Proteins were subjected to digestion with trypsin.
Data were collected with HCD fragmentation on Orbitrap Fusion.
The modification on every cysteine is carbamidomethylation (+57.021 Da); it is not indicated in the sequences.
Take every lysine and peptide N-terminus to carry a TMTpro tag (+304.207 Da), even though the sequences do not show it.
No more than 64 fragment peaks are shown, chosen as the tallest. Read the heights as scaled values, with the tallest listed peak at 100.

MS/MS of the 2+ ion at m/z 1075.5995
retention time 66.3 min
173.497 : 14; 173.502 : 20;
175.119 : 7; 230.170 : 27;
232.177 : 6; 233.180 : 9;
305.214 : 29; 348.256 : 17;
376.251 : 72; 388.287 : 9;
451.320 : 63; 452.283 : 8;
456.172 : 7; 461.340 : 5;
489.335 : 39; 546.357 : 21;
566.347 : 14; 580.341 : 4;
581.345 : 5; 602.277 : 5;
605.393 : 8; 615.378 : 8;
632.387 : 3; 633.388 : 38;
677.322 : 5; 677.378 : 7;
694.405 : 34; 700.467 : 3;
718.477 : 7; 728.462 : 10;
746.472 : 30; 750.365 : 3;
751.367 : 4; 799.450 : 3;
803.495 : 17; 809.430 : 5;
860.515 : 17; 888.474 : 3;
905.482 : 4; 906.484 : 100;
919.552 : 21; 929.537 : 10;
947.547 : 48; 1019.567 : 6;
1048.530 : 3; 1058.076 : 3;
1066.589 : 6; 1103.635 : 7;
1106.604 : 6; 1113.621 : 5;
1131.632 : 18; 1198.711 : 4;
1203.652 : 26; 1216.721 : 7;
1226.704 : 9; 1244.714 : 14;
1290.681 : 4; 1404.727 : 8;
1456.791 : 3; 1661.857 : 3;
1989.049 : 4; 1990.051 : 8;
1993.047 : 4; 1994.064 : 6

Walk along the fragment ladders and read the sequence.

Since the precursor at m/z 1075.5995 has charge 2+, its neutral mass is 2149.184 Da.

Reading the y ions from the C-terminus, with water plus a proton (19.018) as the start:
y1 451.320: +432.302 = K(+304.21)
y2 566.347: +115.027 = D
y3 694.405: +128.058 = Q
y4 809.430: +115.025 = D
y5 906.484: +97.054 = P
y6 1019.567: +113.083 = L/I
y7 1106.604: +87.037 = S
y8 1203.652: +97.048 = P
y9 1290.681: +87.029 = S
y(n) 1404.727: +114.046 = maybe N, or G + G
y(n) 1661.857: +257.130 = perhaps A + W, or R + T (order unknown)
Subtract the last y ion from the whole peptide (MH+): 488.33 = perhaps A + L/I, after taking off the terminal +304.21 (order unknown)

b series, read from the N-terminus, beginning at a proton (1.007):
b1 376.251: +375.244 = A with the terminal +304.21
b2 489.335: +113.084 = L/I
b3 546.357: +57.022 = G
b4 633.388: +87.031 = S
b5 746.472: +113.084 = L/I
b6 803.495: +57.023 = G
b7 860.515: +57.020 = G
b8 947.547: +87.032 = S
b10 1131.632: +184.085 = perhaps P + S (order unknown)
b11 1244.714: +113.082 = L/I
b13 1456.791: +212.077 = perhaps D + P (order unknown)
Remaining mass between the last b ion and MH+ - H2O: 675.39 = unidentified residues

The match is the peptide ALGSLGGSPSLPDQDK. Its calculated mass is 2149.188 Da. Telling L from I takes more than these masses.

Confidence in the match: 0.99
Marked peaks: 451.320 is y1; 566.347 is y2; 694.405 is y3; 809.430 is y4; 906.484 is y5; 1019.567 is y6; 1106.604 is y7; 1203.652 is y8; 1290.681 is y9; 1404.727 is y11; 1661.857 is y14; 376.251 is b1; 489.335 is b2; 546.357 is b3; 633.388 is b4; 746.472 is b5; 803.495 is b6; 860.515 is b7; 947.547 is b8; 1131.632 is b10; 1244.714 is b11; 1456.791 is b13; 677.378 is y3-NH3; 888.474 is y5-H2O; 615.378 is b4-H2O; 728.462 is b5-H2O; 929.537 is b8-H2O; 1113.621 is b10-H2O; 1226.704 is b11-H2O; 348.256 is a1; 461.340 is a2; 605.393 is a4; 718.477 is a5; 919.552 is a8; 1103.635 is a10; 1216.721 is a11; 1066.589 is precursor-H2O^2+; 456.172 is int. PDQD; 305.214 is intact tag